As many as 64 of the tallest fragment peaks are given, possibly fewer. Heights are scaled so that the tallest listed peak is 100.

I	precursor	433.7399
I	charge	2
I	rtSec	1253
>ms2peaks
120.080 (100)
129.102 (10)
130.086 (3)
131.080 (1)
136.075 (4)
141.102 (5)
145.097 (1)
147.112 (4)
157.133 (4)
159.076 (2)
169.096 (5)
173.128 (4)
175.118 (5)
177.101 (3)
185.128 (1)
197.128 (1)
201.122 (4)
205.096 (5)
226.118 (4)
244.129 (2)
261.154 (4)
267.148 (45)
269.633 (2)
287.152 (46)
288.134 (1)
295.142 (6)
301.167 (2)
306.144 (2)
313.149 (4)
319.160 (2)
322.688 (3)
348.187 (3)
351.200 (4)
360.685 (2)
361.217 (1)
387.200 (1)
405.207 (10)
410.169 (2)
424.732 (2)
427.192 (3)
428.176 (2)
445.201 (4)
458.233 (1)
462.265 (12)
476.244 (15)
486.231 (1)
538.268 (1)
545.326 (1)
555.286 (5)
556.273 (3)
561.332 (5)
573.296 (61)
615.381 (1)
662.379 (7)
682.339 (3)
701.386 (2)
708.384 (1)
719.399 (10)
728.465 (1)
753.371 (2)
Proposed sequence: FGTVTSVR
Reliability: confident
Modified residues: none; Chemical formula: C38H63N11O12; Monoisotopic mass: 865.4658 Da; Precursor error: -0.6 ppm; Intensity explained: 38%; Bond coverage: 6 of 7; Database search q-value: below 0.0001; Source protein: Spliceosome associated factor 3, U4/U6 recycling protein (sart-3, Q17430); Location: 706-713; Order not shown by the fragments: S6-V7
Peaks accounted for: imm F at 120.080, y4+ at 462.265, b4+ at 405.207, y7+ at 719.399, y6+ at 662.379, y5+ at 561.332, y1+ at 175.118, b2+ at 205.096, y7-H2O++ at 351.200, y6-H2O++ at 322.688, a2+ at 177.101, y7-H2O+ at 701.386, precursor-H2O++ at 424.732, b3+ at 306.144, b4-H2O+ at 387.200, b3-H2O+ at 288.134, y3+ at 361.217

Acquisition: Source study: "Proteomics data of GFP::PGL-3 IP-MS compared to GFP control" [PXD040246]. The origin of the sample is Caenorhabditis elegans. Recorded for this sample: material: embryos; treatment: heat stress (26 °C); extract: GFP-Trap immunoprecipitation. Digestion was done with trypsin. Run on Orbitrap Exploris 480, fragmented with HCD.